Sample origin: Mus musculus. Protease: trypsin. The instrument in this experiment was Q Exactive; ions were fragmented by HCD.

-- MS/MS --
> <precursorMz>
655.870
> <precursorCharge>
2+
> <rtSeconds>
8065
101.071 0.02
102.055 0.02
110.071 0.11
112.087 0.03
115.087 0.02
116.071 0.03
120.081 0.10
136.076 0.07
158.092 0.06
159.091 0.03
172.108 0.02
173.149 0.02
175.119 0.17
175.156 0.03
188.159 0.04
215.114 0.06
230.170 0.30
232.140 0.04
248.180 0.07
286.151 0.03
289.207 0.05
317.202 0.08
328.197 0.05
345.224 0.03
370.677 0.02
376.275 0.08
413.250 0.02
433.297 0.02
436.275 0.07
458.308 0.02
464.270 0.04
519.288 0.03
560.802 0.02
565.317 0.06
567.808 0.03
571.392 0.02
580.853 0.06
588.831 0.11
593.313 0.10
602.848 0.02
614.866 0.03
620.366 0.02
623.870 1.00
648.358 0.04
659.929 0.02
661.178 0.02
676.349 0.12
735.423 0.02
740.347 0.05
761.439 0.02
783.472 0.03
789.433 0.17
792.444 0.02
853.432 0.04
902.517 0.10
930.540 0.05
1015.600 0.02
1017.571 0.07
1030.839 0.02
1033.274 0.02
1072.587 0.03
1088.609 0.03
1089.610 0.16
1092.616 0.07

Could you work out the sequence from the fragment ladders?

The precursor appears at m/z 655.870 with charge 2+; its neutral mass is 1309.725 Da.

y ions: C-terminus first, starting mass water plus a proton (19.018):
y1 175.119: +156.101 = R
y2 232.140: +57.021 = G
y3 345.224: +113.084 = L/I
y4 458.308: +113.084 = L/I
y5 571.392: +113.084 = L/I
From the final y ion to the full peptide (MH+): 739.34 = a gap that this step does not resolve

Take a proton (1.007) as the start and read the b series from the N-terminus:
b1 317.202: +316.195 = S with the terminal +229.16
b2 464.270: +147.068 = F
b3 593.313: +129.043 = E
b4 740.347: +147.034 = M(+15.99)
b5 853.432: +113.085 = L/I

The peptide comes out as [TMT6plex]-SFEM[Oxidation]LILGR, calculated mass 1309.727 Da. These steps cannot tell L from I.

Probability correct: 0.99
Peak identities: imm. E = 102.055, imm. R-NH3 = 112.087, imm. F = 120.081, y1-NH3 = 158.092, y1 = 175.119, y2-NH3 = 215.114, cleaved tag = 230.170, y2 = 232.140, a1 = 289.207, b1 = 317.202, y3-NH3 = 328.197, y3 = 345.224, a2 = 436.275, y4 = 458.308, b2 = 464.270, a3 = 565.317, y5 = 571.392, b3 = 593.313, precursor-CH4SO++ = 623.870, b4-CH4SO = 676.349, b4 = 740.347, y7-CH4SO = 783.472, b5-CH4SO = 789.433, b5 = 853.432, b6-CH4SO = 902.517, y8-CH4SO = 930.540, b7-CH4SO = 1015.600